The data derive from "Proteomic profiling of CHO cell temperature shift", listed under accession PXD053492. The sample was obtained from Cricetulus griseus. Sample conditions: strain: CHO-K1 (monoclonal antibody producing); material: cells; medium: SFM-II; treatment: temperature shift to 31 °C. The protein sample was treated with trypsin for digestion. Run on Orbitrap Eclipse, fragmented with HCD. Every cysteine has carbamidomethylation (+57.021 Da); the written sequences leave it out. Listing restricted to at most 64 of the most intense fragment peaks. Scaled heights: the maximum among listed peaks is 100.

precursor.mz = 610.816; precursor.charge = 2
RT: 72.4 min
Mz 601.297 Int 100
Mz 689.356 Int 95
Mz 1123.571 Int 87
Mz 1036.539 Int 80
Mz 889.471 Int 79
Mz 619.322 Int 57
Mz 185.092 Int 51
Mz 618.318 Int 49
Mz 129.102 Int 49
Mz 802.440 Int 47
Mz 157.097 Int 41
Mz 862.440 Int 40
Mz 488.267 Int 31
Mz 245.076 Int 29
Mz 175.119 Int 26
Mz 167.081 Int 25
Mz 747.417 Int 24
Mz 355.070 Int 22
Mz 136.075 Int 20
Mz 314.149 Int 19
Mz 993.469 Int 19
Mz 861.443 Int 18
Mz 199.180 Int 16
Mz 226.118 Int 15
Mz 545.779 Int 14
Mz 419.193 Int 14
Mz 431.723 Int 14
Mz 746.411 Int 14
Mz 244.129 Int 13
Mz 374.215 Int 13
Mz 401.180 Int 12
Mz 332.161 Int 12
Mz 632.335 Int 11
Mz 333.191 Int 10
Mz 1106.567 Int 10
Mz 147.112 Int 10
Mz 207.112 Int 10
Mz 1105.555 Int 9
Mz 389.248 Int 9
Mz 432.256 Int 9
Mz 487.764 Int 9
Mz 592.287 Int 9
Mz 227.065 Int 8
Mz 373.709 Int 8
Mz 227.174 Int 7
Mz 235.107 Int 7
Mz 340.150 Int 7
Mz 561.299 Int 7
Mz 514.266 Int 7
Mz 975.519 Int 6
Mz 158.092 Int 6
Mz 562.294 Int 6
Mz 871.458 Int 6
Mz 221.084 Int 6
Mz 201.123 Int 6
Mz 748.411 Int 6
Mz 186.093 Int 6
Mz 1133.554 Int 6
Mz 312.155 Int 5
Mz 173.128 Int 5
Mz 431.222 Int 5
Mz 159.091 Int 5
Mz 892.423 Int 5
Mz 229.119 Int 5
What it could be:
- PSFSLGNETLR - 0.99
Modifications: none
Chemical formula: C53H85N15O18
Calculated monoisotopic mass: 1219.6197 Da
Share of listed intensity explained: 49%
Bond coverage: 8 of 10
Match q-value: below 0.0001
Observed mass: 1219.617 Da
Peaks accounted for: 175.119 y1+ | 389.248 y3+ | 632.335 y5+ | 689.356 y6+ | 802.440 y7+ | 889.471 y8+ | 1036.539 y9+ | 1123.571 y10+ | 562.294 y10++ | 185.092 b2+ | 332.161 b3+ | 419.193 b4+ | 158.092 y1-NH3+ | 871.458 y8-H2O+ | 1105.555 y10-H2O+ | 167.081 b2-H2O+ | 314.149 b3-H2O+ | 401.180 b4-H2O+ | 514.266 b5-H2O+ | 157.097 a2+ | 173.128 int SL-CO | 201.123 int SL | 207.112 int SF-CO | 235.107 int SF | 1106.567 y10-H2O+ isotope